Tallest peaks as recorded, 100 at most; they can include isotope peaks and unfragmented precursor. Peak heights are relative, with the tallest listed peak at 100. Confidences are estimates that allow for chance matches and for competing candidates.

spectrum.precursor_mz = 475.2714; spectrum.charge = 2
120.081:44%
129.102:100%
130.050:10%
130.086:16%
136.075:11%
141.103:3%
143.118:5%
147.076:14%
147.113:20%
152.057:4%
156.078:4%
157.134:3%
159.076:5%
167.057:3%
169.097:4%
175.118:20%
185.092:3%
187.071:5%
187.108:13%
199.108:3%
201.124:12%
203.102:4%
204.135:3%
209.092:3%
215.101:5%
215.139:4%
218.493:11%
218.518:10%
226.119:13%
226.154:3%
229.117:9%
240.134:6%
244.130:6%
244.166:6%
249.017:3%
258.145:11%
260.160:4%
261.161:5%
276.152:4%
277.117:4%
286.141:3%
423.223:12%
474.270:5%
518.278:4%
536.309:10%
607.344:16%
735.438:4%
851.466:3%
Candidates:
1. VDKAIFEK: 99%
Intensity explained: 55%
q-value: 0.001
Measured neutral mass: 948.528 Da
Peptide ends: one end was not made by the enzyme
Residues the ladder does not order: V1-D2
Explained peaks: y1-H2O+ = 129.102, imm(F) = 120.081, y1+ = 147.113, y5+ = 607.344, y1-NH3+ = 130.086, a2+ = 187.108, y3+ = 423.223, y2-H2O+ = 258.145, y4+ = 536.309, b2+ = 215.101, y6+ = 735.438, y2+ = 276.152, b4-NH3++ = 199.108

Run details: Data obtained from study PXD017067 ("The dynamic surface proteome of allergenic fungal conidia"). The study profiles surface-exposed and secreted proteins of allergenic fungal conidia by trypsin shaving, comparing the Aspergillus fumigatus surface proteome across growth temperatures and germination stages, and extends the comparison to Alternaria alternata, Penicillium rubens and Cladosporium herbarum. Sample conditions: organism: Alternaria alternata; material: resting conidia. Proteolysis was carried out with trypsin. MS/MS acquired on Q Exactive.